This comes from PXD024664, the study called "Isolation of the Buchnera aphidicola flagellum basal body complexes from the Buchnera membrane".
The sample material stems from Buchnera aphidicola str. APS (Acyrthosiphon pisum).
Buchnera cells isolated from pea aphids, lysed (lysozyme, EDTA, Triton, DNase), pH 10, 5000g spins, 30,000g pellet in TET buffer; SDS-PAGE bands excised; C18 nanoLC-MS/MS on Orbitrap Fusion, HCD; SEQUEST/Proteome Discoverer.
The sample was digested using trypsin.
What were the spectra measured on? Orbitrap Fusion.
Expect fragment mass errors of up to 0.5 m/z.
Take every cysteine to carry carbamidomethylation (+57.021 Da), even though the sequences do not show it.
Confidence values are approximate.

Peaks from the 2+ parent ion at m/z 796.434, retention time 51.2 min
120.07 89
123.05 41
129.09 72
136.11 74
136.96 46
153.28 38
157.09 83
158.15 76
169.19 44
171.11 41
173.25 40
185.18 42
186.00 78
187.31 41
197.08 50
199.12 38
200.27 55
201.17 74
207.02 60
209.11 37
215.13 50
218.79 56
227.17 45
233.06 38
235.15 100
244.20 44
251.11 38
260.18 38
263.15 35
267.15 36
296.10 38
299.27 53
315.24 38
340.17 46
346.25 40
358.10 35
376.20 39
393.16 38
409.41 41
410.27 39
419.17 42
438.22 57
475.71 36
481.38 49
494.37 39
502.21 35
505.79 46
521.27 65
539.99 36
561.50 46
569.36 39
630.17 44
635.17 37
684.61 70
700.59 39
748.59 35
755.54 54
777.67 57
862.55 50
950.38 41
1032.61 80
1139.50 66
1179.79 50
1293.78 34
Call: NALNFGININNIFK (very strong)
Mods: none; Formula: C73H114N20O20; Matched intensity: 17%; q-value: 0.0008; Source protein: Glucose-6-phosphate isomerase (pgi, P57636)
Peak labels: {"y4": 521.27, "y6": 748.59, "y7": 862.55, "y9": 1032.61, "y10": 1179.79, "y11": 1293.78, "b2": 186.00, "b3": 299.27, "Imm-F": 120.07}